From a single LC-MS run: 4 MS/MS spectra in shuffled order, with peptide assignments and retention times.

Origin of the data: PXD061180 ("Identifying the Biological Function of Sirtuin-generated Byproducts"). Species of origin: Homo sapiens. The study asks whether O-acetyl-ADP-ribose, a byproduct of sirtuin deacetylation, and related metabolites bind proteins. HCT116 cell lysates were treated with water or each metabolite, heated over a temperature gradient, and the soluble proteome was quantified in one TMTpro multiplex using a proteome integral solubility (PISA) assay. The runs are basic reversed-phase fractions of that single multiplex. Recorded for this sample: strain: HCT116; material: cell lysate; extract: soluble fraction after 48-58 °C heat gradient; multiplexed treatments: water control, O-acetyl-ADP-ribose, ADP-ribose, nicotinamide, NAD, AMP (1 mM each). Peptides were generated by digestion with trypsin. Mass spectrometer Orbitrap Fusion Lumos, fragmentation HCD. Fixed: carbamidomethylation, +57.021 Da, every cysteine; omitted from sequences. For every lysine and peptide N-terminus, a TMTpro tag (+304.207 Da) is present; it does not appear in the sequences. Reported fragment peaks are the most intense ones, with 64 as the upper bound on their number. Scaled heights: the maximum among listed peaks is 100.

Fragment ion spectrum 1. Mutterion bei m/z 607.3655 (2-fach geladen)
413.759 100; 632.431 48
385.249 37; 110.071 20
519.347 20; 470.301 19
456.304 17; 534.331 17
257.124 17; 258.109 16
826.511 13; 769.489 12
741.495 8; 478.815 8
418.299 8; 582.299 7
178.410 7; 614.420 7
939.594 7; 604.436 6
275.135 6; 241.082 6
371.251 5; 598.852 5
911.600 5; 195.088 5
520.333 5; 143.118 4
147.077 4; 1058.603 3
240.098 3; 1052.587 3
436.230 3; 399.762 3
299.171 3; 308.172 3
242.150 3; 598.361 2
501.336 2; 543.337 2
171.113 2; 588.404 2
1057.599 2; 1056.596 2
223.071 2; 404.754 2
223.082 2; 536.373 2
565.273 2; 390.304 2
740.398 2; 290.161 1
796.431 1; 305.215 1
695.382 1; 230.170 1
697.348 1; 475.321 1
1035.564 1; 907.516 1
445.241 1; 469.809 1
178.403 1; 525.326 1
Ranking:
1. LTLHGLQQ (confidence 99%)
Annotated peaks:
413.759 b5(2+)
632.431 b3
385.249 b4(2+)
110.071 immonium H
519.347 b2
470.301 b6(2+)
534.331 b7(2+)
257.124 y2-H2O
258.109 y2-NH3
826.511 b5
769.489 b4
741.495 a4
418.299 b1
582.299 y5
614.420 b3-H2O
939.594 b6
604.436 a3
275.135 y2
598.852 parent-NH3(2+)
911.600 a6
195.088 int. HG
143.118 int. GL-CO
147.077 y1
436.230 int. HGLQ
299.171 int. GLQ
308.172 int. LHG
242.150 int. LQ
598.361 parent-H2O(2+)
501.336 b2-H2O
171.113 int. GL
404.754 b5-H2O(2+)
565.273 y5-NH3
390.304 a1
796.431 y7
305.215 intact tag
695.382 y6
445.241 y4
525.326 b7-H2O(2+)
Elution time: 32.4 minutes

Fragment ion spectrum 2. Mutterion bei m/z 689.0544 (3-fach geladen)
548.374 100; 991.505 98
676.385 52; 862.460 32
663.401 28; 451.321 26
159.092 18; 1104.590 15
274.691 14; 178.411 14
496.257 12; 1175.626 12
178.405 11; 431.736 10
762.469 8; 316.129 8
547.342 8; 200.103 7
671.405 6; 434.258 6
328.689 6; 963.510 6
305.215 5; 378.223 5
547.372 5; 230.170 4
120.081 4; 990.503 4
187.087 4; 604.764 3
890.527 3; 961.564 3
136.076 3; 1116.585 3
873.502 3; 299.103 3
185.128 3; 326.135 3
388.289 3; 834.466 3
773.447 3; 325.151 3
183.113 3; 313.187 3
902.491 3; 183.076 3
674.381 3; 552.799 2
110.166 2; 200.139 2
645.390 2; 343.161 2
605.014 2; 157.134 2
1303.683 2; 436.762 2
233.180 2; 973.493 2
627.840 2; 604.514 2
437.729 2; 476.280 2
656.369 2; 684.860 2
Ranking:
1. ELEWEIAQVDPK (confidence 99%)
Annotated peaks:
548.374 y2
991.505 b5
676.385 b3
862.460 b4
663.401 y3
451.321 y1
159.092 immonium W
1104.590 b6
274.691 y2(2+)
1175.626 b7
762.469 y4
316.129 int. EW
547.342 b2
200.103 int. AQ
434.258 b1
963.510 a5
305.215 intact tag
890.527 y5
961.564 y6
873.502 y5-NH3
185.128 int. IA
834.466 a4
313.187 int. IAQ
645.390 y3-H2O
343.161 int. QVD
157.134 int. IA-CO
1303.683 b8
436.762 y5-H2O(2+)
973.493 b5-H2O
Elution time: 73.6 minutes

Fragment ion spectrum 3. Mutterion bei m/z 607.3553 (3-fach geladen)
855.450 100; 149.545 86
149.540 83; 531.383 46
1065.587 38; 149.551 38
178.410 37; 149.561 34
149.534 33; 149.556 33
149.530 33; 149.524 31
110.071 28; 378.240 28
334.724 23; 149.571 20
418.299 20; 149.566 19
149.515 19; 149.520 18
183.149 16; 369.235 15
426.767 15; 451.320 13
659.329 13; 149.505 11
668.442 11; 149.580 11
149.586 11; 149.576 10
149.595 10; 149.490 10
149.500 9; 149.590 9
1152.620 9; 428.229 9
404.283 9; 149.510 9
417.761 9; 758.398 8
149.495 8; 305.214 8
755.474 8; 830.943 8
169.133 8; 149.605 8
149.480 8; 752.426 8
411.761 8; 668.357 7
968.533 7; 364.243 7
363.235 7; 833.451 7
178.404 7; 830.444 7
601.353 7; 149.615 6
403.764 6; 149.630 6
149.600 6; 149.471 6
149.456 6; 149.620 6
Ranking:
1. LLHSPIPVNCPIR (confidence 99%)
Annotated peaks:
855.450 y7
531.383 b2
1065.587 y9
110.071 immonium H
378.240 b4(2+)
334.724 b3(2+)
418.299 b1
369.235 b4-H2O(2+)
426.767 b5(2+)
659.329 y5
668.442 b3
1152.620 y10
428.229 y7(2+)
417.761 b5-H2O(2+)
758.398 y6
305.214 intact tag
755.474 b4
968.533 y8
601.353 parent-H2O(3+)
Elution time: 49.0 minutes

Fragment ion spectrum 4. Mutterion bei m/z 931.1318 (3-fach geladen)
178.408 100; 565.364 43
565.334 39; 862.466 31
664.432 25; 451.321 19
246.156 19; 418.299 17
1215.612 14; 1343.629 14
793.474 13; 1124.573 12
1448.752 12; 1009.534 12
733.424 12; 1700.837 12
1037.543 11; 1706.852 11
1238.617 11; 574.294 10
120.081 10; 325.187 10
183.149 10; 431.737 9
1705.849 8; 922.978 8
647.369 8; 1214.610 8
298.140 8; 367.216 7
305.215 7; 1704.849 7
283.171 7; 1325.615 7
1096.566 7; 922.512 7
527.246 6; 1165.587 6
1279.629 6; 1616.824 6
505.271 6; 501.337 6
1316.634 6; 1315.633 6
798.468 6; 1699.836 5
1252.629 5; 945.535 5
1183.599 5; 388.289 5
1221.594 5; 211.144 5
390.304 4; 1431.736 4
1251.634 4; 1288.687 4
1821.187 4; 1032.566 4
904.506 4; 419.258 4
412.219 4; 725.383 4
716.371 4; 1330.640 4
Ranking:
1. IM(ox)PAEFSSCPLNSDEEVNK (confidence 99%)
Annotated peaks:
565.364 y2
565.334 b2
862.466 b5
664.432 y3
451.321 y1
418.299 b1
1343.629 b9
793.474 y4
1124.573 y7
1448.752 y10
1009.534 b6
733.424 b4
1037.543 y6
1238.617 y8
120.081 immonium F
325.187 int. PLN
183.149 int. PL-CO
298.140 int. PAE
305.215 intact tag
1325.615 b9-H2O
1096.566 b7
922.512 y5
527.246 int. PLNSD
1165.587 b8-H2O
1279.629 b9-CH4SO
501.337 b2-CH4SO
1316.634 a9 isotope
1315.633 a9
798.468 b5-CH4SO
945.535 b6-CH4SO
1183.599 b8
1221.594 y8-NH3
211.144 int. PL
390.304 a1
1431.736 y10-NH3
1032.566 b7-CH4SO
904.506 y5-H2O
412.219 int. PLNS
716.371 y10-NH3(2+)
Elution time: 50.7 minutes